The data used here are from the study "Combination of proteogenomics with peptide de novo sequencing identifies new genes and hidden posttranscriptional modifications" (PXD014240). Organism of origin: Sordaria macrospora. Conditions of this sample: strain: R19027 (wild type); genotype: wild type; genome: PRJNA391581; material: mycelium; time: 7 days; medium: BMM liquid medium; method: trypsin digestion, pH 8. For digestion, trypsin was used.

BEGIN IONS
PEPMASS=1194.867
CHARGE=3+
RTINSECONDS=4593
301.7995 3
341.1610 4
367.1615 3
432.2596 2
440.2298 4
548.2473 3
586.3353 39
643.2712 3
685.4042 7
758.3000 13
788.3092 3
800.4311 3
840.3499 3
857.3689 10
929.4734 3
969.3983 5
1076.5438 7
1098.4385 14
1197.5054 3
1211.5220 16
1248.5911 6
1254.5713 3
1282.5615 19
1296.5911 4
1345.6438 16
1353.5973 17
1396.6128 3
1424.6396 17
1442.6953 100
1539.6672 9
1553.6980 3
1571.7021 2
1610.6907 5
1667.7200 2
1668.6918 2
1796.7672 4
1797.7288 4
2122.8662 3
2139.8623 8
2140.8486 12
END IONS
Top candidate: FREDYEEELAAADAGETNEPPGDFEDVPGWVK, 99%
Mods: none
Elemental formula: C158H224N38O58
Bond coverage: 21 of 31
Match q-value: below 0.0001
From protein: COP9 signalosome complex subunit 12 (SMACR_04778, A0A8S9A7M4)
Observed mass: 3581.579 Da
Order taken from the database: F1-D4, Y5-E6, T17-E19, G22-D23, P28-G29, W30-K32
Assigned peaks:
m/z 341.1610: internal PGW
m/z 367.1615: internal PPGD
m/z 432.2596: y3
m/z 440.2298: internal VPGW
m/z 548.2473: b4
m/z 586.3353: y5
m/z 643.2712: internal PPGDFE
m/z 685.4042: y6
m/z 800.4311: y7
m/z 840.3499: b6
m/z 929.4734: y8
m/z 969.3983: b7
m/z 1076.5438: y9
m/z 1098.4385: b8
m/z 1211.5220: b9
m/z 1248.5911: y11
m/z 1254.5713: a10
m/z 1282.5615: b10
m/z 1345.6438: y12
m/z 1353.5973: b11
m/z 1424.6396: b12
m/z 1442.6953: y13
m/z 1539.6672: b13
m/z 1610.6907: b14
m/z 1667.7200: b15
m/z 1796.7672: b16